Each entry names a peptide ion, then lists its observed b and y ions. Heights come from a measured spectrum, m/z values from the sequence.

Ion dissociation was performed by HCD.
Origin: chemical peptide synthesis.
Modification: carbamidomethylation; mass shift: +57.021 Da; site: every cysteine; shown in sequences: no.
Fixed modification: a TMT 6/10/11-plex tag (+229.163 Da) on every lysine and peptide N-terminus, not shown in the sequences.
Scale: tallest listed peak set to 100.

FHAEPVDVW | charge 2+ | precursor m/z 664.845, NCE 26
<pre>
205.097,9% y1+
304.166,4% y2+
357.692,6% b4++
406.219,9% b5++
455.753,6% b6++
513.266,100% b7++
562.801,14% b8++
585.335,6% b3+
615.314,6% y5+
714.377,36% b4+
910.498,4% b6+
1025.525,12% b7+
1124.594,4% b8+
</pre>

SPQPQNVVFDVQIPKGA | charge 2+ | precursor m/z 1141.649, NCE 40
<pre>
317.202,27% b1+
414.255,2% b2+
504.334,8% y3+
542.314,39% b3+
601.387,100% y4+
639.366,1% b4+
714.471,10% y5+
767.425,6% b5+
842.530,3% y6+
881.468,14% b6+
941.598,4% y7+
980.536,9% b7+
1056.625,2% y8+
1079.605,5% b8+
1203.693,2% y9+
1341.700,6% b10+
1440.768,2% b11+
1568.827,1% b12+
</pre>

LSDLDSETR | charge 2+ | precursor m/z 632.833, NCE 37
<pre>
175.119,44% y1+
276.167,100% y2+
343.254,23% b1+
405.209,3% y3+
430.286,9% b2+
492.241,96% y4+
545.313,66% b3+
607.268,5% y5+
658.397,15% b4+
720.352,45% y6+
773.424,81% b5+
835.379,6% y7+
860.456,23% b6+
922.411,25% y8+
989.499,31% b7+
</pre>

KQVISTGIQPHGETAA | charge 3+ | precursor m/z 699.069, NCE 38
<pre>
161.092,2% y2+
294.218,6% b1++
358.247,11% b2++
407.781,21% b3++
464.323,15% b4++
507.839,9% b5++
558.363,14% b6++
585.263,4% y6+
586.874,100% b7++
643.416,64% b8++
682.315,8% y7+
707.445,77% b9++
715.487,2% b2+
814.555,3% b3+
824.501,2% b11++
927.639,3% b4+
1172.740,3% b7+
1285.824,3% b8+
</pre>

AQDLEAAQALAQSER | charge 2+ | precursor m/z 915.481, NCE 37
<pre>
175.119,38% y1+
301.207,39% b1+
304.162,5% y2+
391.194,7% y3+
429.266,15% b2+
519.252,7% y4+
544.293,100% b3+
590.289,14% y5+
657.377,22% b4+
703.373,8% y6+
774.410,12% y7+
786.419,47% b5+
857.457,35% b6+
902.469,12% y8+
928.494,28% b7+
973.506,17% y9+
1044.543,34% y10+
1056.552,23% b8+
1127.589,22% b9+
1173.586,21% y11+
1240.673,10% b10+
1286.670,55% y12+
1311.711,6% b11+
1401.697,15% y13+
1439.769,2% b12+
1529.755,13% y14+
</pre>

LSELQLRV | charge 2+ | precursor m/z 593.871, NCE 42
<pre>
118.086,3% y1+
274.187,9% y2+
343.254,30% b1+
387.271,6% y3+
430.286,18% b2+
515.330,6% y4+
535.332,15% b7++
559.329,100% b3+
628.414,21% y5+
672.413,61% b4+
757.457,6% y6+
800.472,55% b5+
844.489,27% y7+
</pre>

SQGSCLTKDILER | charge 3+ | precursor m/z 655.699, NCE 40
<pre>
175.119,94% y1+
304.162,8% y2+
317.202,21% b1+
445.261,14% b2+
501.811,3% y6++
502.282,12% b3+
530.330,78% y4+
552.335,4% y7++
589.314,17% b4+
608.877,3% y8++
645.357,12% y5+
660.871,9% b8++
688.892,3% y9++
718.384,100% b9++
732.408,3% y10++
749.345,24% b5+
760.919,13% y11++
774.926,15% b10++
824.948,6% y12++
862.429,12% b6+
895.990,24% b12++
963.477,10% b7+
1002.615,2% y6+
1103.662,5% y7+
1216.746,3% y8+
1376.777,3% y9+
1463.809,2% y10+
1520.830,4% y11+
</pre>

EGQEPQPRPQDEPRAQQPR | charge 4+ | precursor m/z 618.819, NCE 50
<pre>
175.119,44% y1+
272.172,40% y2+
359.213,39% b1+
378.217,6% y6++
400.230,12% y3+
416.234,52% b2+
426.744,98% y7++
491.265,10% y8++
493.259,2% y12+++
528.289,20% y4+
544.293,100% b3+
548.778,2% y9++
576.304,4% b8++
599.326,68% y5+
612.808,1% y10++
625.317,2% b14+++
661.334,15% y11++
673.335,79% b4+
688.860,2% b10++
734.368,1% b17+++
746.373,20% b11++
770.388,7% b5+
810.894,3% b12++
852.480,5% y7+
898.447,12% b6+
981.522,3% y8+
</pre>

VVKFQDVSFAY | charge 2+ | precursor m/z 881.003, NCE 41
<pre>
182.081,5% y1+
253.118,3% y2+
329.239,15% b1+
428.307,10% b2+
530.850,9% b5++
588.363,100% b6++
637.897,11% b7++
681.413,15% b8++
754.948,1% b9++
785.565,4% b3+
932.633,1% b4+
1060.692,1% b5+
1175.719,6% b6+
</pre>

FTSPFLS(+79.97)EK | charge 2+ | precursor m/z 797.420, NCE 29
<pre>
376.276,71% y1+
377.239,65% b1+
478.286,50% b2+
505.318,66% y2+
565.318,100% b3+
672.317,12% y3+
809.440,25% b5+
922.524,18% b6+
1029.522,16% y6+
1116.554,8% y7+
1217.602,9% y8+
</pre>